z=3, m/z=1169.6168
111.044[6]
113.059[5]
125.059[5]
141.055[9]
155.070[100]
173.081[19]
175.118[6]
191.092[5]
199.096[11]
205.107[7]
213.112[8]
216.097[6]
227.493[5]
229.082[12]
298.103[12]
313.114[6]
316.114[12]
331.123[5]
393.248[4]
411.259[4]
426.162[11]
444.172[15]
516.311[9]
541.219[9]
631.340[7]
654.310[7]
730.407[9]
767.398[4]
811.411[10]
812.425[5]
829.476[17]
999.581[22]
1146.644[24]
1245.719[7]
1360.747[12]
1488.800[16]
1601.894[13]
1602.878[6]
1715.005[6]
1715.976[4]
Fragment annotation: 175.118 (y(1) +R); 516.311 (y(4) +EVI); 631.340 (y(5) +D); 730.407 (y(6) +V); 829.476 (y(7) +V); 999.581 (y(9) +GI); 1146.644 (y(10) +F); 1245.719 (y(11) +V); 1360.747 (y(12) +D); 1488.800 (y(13) +Q); 1601.894 (y(14) +L); 229.082 (b(2) +[Acetyl]-AD); 316.114 (b(3) +S); 444.172 (b(4) +Q); 541.219 (b(5) +P); 654.310 (b(6) +L); 767.398 (b(7) +L); 298.103 (b(3)-H2O); 426.162 (b(4)-H2O); 216.097 (int. SQ); 313.114 (int. DSQ-H2O); 331.123 (int. DSQ); 411.259 (int. PLLS)
Best hit: [Acetyl]-ADSQPLLSLDGDPVAAEALLQDVFGIVVDEVIR
Posterior probability: 0.99
Modifications: acetylation on the N-terminus | Error: +2.7 ppm | Bonds covered: 17 of 32 | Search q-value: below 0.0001

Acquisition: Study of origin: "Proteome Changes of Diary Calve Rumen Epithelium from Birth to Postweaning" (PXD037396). Biological source: Bos taurus. Experimental condition: strain: Holstein; material: rumen epithelium. Digestion was done with trypsin. Mass spectrometer Q Exactive HF, fragmentation HCD.